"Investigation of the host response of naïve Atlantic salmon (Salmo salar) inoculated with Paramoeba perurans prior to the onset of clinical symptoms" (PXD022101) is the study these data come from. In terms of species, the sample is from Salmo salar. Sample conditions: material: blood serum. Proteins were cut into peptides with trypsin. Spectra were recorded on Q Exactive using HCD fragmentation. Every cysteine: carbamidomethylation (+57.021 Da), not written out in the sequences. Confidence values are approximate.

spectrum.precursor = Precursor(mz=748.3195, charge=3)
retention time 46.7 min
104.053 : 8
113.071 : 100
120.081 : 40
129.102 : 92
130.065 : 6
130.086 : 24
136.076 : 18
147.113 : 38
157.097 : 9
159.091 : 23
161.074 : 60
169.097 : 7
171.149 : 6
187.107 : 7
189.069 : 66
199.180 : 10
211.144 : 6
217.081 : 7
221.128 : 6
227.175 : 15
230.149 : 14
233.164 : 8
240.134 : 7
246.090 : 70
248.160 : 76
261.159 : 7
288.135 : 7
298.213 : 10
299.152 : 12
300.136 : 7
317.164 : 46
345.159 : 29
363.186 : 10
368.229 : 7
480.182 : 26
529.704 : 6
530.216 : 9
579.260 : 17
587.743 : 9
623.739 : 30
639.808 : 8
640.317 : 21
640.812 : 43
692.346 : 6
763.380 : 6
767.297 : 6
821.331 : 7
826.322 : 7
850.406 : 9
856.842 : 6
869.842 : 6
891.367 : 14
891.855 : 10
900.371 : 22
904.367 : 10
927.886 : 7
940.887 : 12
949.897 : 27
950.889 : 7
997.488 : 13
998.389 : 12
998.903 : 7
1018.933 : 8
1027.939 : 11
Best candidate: GMGVVSAFGDTADFSAISEDTK, carrying a calcium ion in place of two protons (+37.947 Da) at an undetermined site (fairly high, 90%)
From protein: Alpha-1-antitrypsin homolog (LOC106608112, A0A1S3SAE4); Species: Salmo salar
Fragment annotation: 104.053 -> M immonium; 120.081 -> F immonium; 129.102 -> y1-H2O; 130.086 -> y1-NH3; 147.113 -> y1; 157.097 -> int(GV); 161.074 -> a2; 169.097 -> int(VS-H2O); 187.107 -> int(VS); 189.069 -> b2; 217.081 -> int(SE); 230.149 -> y2-H2O; 246.090 -> b3; 248.160 -> y2; 288.135 -> int(MGV); 317.164 -> a4; 345.159 -> b4; 363.186 -> y3; 579.260 -> y5; 692.346 -> y6; 763.380 -> y7; 821.331 -> y15++; 850.406 -> y8; 856.842 -> y16++; 891.367 -> y17-H2O++; 891.855 -> y17-NH3++; 900.371 -> y17++; 940.887 -> y18-H2O++; 949.897 -> y18++; 997.488 -> y9; 1018.933 -> y20-H2O++; 1027.939 -> y20++